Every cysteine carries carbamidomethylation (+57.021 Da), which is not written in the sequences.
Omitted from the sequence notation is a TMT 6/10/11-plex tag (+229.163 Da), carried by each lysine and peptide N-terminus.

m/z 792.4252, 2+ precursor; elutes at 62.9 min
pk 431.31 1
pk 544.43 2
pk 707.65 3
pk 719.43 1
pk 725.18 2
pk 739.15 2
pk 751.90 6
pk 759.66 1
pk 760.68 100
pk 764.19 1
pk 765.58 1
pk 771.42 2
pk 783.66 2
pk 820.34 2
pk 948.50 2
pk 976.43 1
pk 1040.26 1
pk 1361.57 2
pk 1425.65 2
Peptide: NSLYLQM(ox)NSLR
Estimated confidence: 0.80
Other possibilities: NTVYLQM(ox)NSLR 0.10
Peak assignments (top candidate): b4 707.65, precursor-H2O++ 783.66, b6 948.50

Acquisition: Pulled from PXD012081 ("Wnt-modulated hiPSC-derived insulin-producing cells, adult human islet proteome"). Source species: Homo sapiens. Recorded for this sample: run type: fraction series; material: hiPSC-derived pancreatic endocrine cells and adult pancreatic islets (mixed in TMT pool); extract: basic pH reversed-phase peptide fraction. Protease for the digest: trypsin. Spectra were recorded on Orbitrap Fusion using CID fragmentation. Low-resolution MS/MS; allow 0.5 m/z on fragment masses.